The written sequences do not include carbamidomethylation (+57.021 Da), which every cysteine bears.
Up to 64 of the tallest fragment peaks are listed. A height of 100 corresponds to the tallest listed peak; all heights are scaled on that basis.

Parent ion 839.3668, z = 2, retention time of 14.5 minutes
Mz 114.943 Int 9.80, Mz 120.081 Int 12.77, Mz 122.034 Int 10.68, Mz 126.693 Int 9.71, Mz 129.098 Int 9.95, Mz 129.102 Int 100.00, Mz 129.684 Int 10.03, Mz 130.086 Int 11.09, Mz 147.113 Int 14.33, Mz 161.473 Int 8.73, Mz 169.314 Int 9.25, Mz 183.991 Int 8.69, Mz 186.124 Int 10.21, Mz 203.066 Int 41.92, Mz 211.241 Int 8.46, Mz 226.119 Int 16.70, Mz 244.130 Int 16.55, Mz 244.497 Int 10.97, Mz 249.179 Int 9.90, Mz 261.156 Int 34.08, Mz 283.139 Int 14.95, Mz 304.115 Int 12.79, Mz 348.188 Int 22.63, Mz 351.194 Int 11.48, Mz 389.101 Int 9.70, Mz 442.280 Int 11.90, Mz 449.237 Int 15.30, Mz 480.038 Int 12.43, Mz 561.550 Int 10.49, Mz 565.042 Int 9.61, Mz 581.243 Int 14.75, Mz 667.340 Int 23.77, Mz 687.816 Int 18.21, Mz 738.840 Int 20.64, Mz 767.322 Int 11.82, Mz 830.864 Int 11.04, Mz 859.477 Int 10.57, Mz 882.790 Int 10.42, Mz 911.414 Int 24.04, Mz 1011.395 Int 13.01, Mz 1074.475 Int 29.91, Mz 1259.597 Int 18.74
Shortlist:
1) SDTN(deam)GKYEDFATSNK [confident]
Modifications: deamidation on N4
Matched intensity: 61%
Bonds covered: 10 of 14
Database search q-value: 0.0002
Annotated peaks: 129.102 (y1-H2O), 203.066 (b2), 261.156 (y2), 1074.475 (y9), 911.414 (y8), 667.340 (y6), 348.188 (y3), 1259.597 (y11), 687.816 (y12++), 244.130 (y2-NH3), 449.237 (y4), 147.113 (y1), 1011.395 (b9), 304.115 (b3), 120.081 (immonium F), 767.322 (b7), 130.086 (y1-NH3), 186.124 (internal-GK)

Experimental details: Digestion: trypsin. Data were collected on Q Exactive.